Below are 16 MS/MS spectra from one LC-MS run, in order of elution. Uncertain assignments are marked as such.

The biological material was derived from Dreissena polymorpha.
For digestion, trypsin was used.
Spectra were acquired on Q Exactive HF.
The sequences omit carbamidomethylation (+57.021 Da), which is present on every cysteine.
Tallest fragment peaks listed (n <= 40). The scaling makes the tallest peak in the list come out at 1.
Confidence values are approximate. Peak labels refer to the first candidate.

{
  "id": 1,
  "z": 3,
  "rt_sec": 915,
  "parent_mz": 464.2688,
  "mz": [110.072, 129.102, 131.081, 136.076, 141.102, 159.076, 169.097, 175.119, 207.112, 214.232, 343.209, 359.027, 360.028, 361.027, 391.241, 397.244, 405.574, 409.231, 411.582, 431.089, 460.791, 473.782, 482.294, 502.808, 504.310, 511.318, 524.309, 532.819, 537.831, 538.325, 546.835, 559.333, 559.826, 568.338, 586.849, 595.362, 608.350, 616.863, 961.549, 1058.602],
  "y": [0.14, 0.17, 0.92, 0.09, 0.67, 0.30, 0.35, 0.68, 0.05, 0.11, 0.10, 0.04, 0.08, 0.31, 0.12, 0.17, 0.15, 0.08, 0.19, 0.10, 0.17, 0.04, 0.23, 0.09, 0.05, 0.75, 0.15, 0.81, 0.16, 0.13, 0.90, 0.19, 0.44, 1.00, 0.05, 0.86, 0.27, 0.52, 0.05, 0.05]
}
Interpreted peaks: none
Match: unidentified
Measured neutral mass: 1389.785 Da

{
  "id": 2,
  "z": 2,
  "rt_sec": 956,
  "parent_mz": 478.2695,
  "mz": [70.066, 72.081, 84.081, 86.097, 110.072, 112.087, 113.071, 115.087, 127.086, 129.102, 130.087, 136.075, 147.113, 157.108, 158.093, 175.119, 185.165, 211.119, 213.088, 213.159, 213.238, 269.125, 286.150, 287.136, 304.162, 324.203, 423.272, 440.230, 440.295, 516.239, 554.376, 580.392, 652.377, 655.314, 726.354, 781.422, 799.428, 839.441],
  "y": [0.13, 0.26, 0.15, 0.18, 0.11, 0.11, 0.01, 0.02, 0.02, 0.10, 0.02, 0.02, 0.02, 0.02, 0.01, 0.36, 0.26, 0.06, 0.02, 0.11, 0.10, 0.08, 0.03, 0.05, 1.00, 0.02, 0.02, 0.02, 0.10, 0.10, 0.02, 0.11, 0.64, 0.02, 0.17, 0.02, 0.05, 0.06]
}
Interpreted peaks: immonium P at 70.07 | immonium L/I at 86.10 | immonium R-NH3 at 112.09 | y1-H2O at 157.11 | y1-NH3 at 158.09 | y1 at 175.12 | y2-H2O at 286.15 | y2-NH3 at 287.14 | y2 at 304.16 | b6 at 652.38 | b7 at 781.42 | y7 at 799.43
Match: RTSPPLER
Confidence: 40%
Measured neutral mass: 954.524 Da

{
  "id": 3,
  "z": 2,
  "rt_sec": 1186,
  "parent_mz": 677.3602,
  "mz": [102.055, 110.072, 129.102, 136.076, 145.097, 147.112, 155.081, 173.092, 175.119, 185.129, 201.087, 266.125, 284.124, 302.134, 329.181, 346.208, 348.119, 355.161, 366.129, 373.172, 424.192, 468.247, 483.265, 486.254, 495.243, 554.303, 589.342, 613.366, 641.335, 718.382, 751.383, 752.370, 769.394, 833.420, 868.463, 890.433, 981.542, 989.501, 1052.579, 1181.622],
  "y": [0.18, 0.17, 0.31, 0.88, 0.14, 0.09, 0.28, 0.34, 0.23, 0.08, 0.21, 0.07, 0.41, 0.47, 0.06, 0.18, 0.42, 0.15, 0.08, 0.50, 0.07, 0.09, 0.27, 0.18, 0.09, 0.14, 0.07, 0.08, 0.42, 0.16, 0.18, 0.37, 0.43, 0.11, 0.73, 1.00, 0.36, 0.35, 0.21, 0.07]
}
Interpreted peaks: immonium E at 102.06 | immonium H at 110.07 | y1 at 175.12 | b3-H2O at 355.16 | b3 at 373.17 | b4-H2O at 468.25 | b4 at 486.25 | y4 at 554.30 | y8 at 868.46 | y9 at 981.54
Match: KDELTAAAELHR
Confidence: 80%
Measured neutral mass: 1352.706 Da

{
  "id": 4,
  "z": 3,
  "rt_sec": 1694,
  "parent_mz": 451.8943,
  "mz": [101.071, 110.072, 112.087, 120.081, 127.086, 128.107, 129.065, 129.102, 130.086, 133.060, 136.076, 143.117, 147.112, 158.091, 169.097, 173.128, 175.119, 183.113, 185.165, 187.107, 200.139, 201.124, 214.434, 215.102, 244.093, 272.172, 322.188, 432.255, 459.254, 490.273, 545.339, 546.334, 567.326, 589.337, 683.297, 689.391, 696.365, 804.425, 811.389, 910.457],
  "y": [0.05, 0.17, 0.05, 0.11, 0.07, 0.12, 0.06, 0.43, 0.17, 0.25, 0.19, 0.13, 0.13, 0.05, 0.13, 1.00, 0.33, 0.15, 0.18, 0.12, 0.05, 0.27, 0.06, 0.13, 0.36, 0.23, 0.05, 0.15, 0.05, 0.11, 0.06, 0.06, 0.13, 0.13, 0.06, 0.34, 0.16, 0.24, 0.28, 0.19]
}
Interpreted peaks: immonium Q at 101.07 | immonium R-NH3 at 112.09 | y1-H2O at 129.10 | y1-NH3 at 130.09 | immonium Y at 136.08 | y1 at 147.11 | a2 at 173.13 | b2-H2O at 183.11 | b2 at 201.12 | y4 at 567.33 | y5 at 696.37 | y6 at 811.39 | y7 at 910.46
Match: SLDQVDETYRK
Confidence: 95%
Chemical formula: C57H92N16O22
Calculated monoisotopic mass: 1352.6572 Da
Measured neutral mass: 1352.661 Da

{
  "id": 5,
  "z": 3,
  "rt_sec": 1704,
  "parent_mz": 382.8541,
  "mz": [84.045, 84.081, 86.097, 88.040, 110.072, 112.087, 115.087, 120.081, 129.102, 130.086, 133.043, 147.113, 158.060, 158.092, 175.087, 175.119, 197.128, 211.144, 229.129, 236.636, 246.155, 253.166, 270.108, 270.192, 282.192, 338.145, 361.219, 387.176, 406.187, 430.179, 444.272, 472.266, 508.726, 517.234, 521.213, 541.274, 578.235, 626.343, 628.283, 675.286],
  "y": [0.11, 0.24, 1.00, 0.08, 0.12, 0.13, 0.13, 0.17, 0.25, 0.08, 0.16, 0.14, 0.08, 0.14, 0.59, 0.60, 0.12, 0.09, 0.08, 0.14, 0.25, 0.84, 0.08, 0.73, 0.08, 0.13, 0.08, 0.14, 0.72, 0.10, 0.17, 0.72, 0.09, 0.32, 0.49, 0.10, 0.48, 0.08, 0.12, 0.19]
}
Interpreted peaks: none
Match: unknown
Measured neutral mass: 1145.540 Da

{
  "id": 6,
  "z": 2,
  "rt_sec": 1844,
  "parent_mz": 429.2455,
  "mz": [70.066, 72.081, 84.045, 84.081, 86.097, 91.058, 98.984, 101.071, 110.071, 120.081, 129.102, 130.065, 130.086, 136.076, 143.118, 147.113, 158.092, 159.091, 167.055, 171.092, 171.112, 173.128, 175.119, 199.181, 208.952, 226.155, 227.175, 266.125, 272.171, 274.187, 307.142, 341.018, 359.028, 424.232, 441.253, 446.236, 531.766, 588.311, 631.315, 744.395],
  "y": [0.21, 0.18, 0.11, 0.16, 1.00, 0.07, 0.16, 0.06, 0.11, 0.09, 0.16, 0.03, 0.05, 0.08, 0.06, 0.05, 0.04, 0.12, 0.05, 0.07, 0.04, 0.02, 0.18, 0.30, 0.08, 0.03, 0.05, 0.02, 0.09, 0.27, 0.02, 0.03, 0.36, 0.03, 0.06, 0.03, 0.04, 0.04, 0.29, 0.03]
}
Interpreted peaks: immonium V at 72.08 | immonium Q-NH3 at 84.05 | immonium L/I at 86.10 | immonium Q at 101.07 | internal LG-CO at 143.12 | y1-NH3 at 158.09 | internal LG at 171.11 | y1 at 175.12 | a2 at 199.18 | b2 at 227.18 | y2 at 274.19 | y4 at 446.24 | y6 at 631.32 | y7 at 744.40
Match: LLGQGDVR
Confidence: 80%
Measured neutral mass: 856.476 Da

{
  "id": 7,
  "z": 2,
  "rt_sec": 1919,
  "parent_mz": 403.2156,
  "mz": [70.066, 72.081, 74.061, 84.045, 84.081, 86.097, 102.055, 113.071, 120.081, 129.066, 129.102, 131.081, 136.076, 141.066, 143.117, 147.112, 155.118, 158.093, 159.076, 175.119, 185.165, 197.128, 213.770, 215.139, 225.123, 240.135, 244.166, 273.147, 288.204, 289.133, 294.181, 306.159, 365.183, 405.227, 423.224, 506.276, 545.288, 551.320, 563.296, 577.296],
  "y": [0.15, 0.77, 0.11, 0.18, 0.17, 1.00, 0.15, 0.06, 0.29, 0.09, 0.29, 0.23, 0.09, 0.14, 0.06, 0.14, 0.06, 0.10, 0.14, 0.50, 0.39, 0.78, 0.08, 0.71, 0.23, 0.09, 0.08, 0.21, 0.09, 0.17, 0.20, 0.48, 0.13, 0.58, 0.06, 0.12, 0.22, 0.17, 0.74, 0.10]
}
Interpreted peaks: none
Match: not identified
Measured neutral mass: 804.417 Da

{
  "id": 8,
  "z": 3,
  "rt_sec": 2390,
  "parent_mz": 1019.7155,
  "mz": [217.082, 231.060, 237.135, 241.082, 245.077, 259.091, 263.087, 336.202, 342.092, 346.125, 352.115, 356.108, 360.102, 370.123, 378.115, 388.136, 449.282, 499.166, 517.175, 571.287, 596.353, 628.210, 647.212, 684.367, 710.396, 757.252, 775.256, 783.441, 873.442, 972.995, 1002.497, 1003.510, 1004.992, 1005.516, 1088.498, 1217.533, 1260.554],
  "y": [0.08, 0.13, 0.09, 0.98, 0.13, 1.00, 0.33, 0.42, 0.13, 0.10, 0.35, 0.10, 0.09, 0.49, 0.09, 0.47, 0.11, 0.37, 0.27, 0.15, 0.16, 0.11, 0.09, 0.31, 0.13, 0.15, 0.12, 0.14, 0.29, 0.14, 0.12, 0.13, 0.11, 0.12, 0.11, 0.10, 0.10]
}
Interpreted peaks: none
Match: unknown
Measured neutral mass: 3056.125 Da

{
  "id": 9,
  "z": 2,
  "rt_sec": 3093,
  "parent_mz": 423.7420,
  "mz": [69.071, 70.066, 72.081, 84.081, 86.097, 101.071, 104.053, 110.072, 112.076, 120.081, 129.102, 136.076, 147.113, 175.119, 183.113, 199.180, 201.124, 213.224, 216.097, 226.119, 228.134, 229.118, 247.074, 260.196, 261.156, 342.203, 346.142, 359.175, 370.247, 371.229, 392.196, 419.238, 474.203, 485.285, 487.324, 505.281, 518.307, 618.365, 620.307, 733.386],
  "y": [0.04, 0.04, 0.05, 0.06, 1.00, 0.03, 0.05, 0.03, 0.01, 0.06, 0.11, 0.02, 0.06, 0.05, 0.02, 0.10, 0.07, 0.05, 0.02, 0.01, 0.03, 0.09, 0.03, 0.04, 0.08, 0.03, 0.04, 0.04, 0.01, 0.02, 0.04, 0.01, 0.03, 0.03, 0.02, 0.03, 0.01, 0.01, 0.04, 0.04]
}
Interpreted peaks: immonium K-NH3 at 84.08 | immonium L/I at 86.10 | immonium M at 104.05 | y1-H2O at 129.10 | y1 at 147.11 | a2 at 199.18 | internal LD-CO at 201.12 | internal LD at 229.12 | y2 at 261.16 | b3 at 342.20 | internal LMN at 359.18 | y3 at 392.20 | internal DLMN at 474.20 | y4 at 505.28 | y5 at 620.31 | y6 at 733.39
Match: ILDLMNK
Confidence: 65%
Other possibilities: IDLLMNK (prob. 10%); LDILMNK (prob. 10%)
Measured neutral mass: 845.469 Da

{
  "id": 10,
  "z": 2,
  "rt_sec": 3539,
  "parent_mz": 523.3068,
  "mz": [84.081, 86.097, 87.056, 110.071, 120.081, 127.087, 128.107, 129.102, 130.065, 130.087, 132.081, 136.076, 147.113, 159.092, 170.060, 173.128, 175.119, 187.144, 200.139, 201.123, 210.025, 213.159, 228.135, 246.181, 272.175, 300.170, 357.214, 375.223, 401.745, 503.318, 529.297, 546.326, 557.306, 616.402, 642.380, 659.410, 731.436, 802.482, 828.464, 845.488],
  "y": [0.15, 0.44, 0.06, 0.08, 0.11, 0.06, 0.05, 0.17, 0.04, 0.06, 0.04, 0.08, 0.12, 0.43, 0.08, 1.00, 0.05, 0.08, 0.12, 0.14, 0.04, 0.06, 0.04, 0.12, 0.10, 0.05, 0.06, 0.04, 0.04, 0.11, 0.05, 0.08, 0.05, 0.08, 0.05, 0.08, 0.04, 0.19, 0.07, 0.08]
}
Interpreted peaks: none
Match: no confident match
Measured neutral mass: 1044.599 Da

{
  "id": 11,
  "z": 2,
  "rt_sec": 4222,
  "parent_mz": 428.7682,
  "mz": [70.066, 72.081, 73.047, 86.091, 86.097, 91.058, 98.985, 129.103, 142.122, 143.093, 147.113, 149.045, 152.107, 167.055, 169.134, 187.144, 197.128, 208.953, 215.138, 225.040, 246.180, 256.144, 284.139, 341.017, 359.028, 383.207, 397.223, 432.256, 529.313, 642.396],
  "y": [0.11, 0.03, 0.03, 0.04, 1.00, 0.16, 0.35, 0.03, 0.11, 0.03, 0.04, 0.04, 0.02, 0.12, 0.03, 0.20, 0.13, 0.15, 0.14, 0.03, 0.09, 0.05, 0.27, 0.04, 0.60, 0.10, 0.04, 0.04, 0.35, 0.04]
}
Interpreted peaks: immonium P at 70.07 | immonium V at 72.08 | immonium L/I at 86.10 | y1-H2O at 129.10 | y1 at 147.11 | a2 at 187.14 | b2-H2O at 197.13 | b2 at 215.14 | y2 at 246.18 | internal PW-CO at 256.14 | internal PW at 284.14 | internal PWV at 383.21 | internal LPW at 397.22 | y3 at 432.26 | y4 at 529.31 | y5 at 642.40
Match: LTLPWVK
Confidence: 85%
Chemical formula: C43H69N9O9
Calculated monoisotopic mass: 855.5218 Da
Measured neutral mass: 855.522 Da

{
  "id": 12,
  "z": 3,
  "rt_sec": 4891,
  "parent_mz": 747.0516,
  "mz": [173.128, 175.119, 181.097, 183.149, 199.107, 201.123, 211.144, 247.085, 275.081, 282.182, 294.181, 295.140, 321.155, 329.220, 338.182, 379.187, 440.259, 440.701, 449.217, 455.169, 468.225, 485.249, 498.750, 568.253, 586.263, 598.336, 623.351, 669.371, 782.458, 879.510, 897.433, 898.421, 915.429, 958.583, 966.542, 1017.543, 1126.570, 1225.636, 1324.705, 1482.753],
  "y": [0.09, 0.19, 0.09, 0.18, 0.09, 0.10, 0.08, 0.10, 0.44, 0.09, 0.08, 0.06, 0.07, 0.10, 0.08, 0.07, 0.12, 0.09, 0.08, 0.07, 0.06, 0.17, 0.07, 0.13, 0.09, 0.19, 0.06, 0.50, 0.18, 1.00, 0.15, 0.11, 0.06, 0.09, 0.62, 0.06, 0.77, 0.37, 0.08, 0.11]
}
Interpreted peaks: none
Match: none found
Measured neutral mass: 2238.133 Da

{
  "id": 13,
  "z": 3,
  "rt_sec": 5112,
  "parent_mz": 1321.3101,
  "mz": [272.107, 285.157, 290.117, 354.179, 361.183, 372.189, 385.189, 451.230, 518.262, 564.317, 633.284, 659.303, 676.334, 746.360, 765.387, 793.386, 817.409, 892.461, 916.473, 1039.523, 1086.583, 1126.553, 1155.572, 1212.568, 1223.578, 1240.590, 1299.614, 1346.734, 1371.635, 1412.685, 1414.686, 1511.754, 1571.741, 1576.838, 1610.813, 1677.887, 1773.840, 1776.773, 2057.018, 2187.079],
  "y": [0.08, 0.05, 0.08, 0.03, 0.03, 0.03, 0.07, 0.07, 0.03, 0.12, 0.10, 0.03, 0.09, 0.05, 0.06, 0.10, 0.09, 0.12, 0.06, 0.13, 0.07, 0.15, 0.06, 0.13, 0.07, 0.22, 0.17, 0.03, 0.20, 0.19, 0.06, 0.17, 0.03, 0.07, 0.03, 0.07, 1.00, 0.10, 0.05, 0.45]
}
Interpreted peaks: none
Match: not identified
Measured neutral mass: 3960.908 Da

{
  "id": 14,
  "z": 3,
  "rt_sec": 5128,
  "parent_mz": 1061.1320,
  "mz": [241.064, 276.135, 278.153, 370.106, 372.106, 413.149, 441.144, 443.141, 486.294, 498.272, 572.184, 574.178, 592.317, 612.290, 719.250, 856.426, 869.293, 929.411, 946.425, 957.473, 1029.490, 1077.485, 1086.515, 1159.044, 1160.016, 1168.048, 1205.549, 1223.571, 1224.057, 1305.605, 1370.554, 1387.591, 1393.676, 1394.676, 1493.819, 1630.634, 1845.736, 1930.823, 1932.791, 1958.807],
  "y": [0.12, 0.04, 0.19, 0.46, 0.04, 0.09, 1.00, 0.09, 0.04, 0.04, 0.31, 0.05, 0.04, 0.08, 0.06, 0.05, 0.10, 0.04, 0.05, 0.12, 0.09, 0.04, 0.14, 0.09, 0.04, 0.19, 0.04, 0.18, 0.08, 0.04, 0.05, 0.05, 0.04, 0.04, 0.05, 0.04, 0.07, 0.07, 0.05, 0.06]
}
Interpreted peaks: none
Match: no reliable match
Measured neutral mass: 3180.374 Da

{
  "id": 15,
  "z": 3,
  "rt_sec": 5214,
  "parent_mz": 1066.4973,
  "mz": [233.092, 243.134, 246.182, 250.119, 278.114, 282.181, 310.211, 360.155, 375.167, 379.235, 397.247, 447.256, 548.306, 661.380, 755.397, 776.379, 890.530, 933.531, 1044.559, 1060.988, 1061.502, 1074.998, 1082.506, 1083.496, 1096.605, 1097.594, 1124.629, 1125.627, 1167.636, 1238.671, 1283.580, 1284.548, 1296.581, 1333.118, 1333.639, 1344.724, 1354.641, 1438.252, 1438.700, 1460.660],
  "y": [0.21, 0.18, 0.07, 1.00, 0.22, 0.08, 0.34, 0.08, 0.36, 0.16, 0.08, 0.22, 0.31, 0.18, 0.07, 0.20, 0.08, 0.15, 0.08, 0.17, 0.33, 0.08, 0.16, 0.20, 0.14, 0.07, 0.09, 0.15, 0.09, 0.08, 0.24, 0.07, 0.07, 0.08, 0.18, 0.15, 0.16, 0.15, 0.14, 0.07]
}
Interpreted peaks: none
Match: no reliable match
Measured neutral mass: 3196.470 Da

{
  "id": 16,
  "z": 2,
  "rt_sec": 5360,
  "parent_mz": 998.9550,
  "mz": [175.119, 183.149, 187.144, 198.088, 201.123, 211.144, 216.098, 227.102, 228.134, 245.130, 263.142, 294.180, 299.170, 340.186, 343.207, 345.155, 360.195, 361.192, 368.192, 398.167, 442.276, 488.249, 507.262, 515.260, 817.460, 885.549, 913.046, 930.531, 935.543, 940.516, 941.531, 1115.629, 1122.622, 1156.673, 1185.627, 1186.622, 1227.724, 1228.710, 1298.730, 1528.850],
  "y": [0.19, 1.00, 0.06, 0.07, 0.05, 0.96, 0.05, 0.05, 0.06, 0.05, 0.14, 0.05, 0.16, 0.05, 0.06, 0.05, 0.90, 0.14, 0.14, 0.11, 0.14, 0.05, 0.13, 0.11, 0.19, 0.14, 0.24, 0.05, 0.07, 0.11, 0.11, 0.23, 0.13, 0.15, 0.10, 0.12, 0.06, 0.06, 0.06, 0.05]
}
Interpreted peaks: none
Match: unassigned
Measured neutral mass: 1995.895 Da